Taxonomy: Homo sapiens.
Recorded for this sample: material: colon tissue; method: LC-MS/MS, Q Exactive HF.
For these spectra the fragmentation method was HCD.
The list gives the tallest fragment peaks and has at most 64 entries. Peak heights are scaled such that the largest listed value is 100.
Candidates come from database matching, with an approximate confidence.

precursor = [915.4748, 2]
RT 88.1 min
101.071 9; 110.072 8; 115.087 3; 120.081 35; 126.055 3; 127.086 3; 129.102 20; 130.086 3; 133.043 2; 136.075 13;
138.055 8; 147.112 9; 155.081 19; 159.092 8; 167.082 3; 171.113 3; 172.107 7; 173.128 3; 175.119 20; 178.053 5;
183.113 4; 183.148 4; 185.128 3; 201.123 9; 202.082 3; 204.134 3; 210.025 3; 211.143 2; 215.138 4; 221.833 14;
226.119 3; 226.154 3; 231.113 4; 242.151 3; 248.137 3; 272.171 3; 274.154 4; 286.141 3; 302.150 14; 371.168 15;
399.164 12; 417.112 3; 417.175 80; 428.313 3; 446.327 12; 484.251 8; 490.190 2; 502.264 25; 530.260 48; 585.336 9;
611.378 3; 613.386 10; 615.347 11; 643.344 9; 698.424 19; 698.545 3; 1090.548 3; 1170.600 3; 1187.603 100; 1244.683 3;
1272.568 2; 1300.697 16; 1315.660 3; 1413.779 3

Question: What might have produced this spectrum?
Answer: PGFDIIPYNDLPALER (confidence 0.99)

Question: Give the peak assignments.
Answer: imm(F) = 120.081 | a2 = 127.086 | imm(Y) = 136.075 | b2 = 155.081 | y1 = 175.119 | internal-IP-CO = 183.148 | internal-AL = 185.128 | internal-IP = 211.143 | a3 = 274.154 | b3 = 302.150 | b4-H2O = 399.164 | b4 = 417.175 | internal-PYND = 490.190 | a5 = 502.264 | b5 = 530.260 | y5 = 585.336 | a6 = 615.347 | b6 = 643.344 | y6 = 698.424 | y9 = 1090.548 | y10 = 1187.603 | y11 = 1300.697 | y12 = 1413.779

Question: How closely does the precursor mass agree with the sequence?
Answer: The mass error is -0.5 ppm, as the calculated m/z is 915.4753.

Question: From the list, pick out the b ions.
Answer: b2, b3, b4, b5 and b6.

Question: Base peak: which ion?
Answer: At m/z 1187.603: y10, corresponding to the last 10 residues (PYNDLPALER), charge 1+.

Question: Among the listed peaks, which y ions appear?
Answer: y1, y5, y6, y9, y10, y11 and y12.